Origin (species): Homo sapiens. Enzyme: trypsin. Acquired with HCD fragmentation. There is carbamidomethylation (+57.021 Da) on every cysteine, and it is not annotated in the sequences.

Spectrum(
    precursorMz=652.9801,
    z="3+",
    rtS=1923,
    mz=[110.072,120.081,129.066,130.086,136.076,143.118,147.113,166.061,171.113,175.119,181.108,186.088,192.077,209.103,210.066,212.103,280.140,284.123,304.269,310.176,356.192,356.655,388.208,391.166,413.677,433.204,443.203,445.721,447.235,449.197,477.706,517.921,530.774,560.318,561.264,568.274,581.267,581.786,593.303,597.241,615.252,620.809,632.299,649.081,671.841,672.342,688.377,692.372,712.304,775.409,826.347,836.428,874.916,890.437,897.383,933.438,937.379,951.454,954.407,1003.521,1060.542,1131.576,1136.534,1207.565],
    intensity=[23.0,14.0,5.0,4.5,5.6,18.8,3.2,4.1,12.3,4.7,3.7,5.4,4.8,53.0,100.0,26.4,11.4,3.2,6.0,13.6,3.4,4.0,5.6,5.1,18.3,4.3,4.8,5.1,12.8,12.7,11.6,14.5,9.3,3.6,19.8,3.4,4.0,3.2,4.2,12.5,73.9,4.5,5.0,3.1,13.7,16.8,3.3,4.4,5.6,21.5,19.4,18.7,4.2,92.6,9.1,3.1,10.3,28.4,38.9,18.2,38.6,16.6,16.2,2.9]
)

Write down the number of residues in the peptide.
Residue count: 18.

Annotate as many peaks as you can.
y1+ +K = 147.11; y2+ +Y = 310.18; y3+ +H = 447.24; y4+ +L = 560.32; y5+ +Q = 688.38; y6+ +S = 775.41; y6++ = 388.21; y7+ +N(deam) = 890.44; y7++ = 445.72; y8+ +L = 1003.52; y9+ +G = 1060.54; y9++ = 530.77; y10+ +A = 1131.58; y12++ +PN = 671.84; y16++ = 874.92; b2+ +AH = 209.10; b3+ +A = 280.14; b4+ +Y = 443.20; b6+ +GD = 615.25; b7+ +P = 712.30; b7++ = 356.66; b8+ +N = 826.35; b8++ = 413.68; b9+ +A = 897.38; b9++ = 449.20; b10+ +G = 954.41; b10++ = 477.71; y1-NH3+ = 130.09; b6-H2O+ = 597.24; b10-NH3+ = 937.38; a2+ = 181.11; int. AG = 129.07; int. GL-CO = 143.12; int. GL = 171.11; int. NA = 186.09; int. PN = 212.10; int. NAGL = 356.19; int. PNAGLN(deam) = 568.27; imm H = 110.07; imm Y = 136.08; y12++ isotope = 672.34

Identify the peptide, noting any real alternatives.
AHAYGDPNAGLN(deam)SQLHYK (very high)

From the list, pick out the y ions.
y1, y2, y3, y4, y5, y6, y7, y8, y9, y10, y12 and y16.

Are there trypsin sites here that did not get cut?
There are none.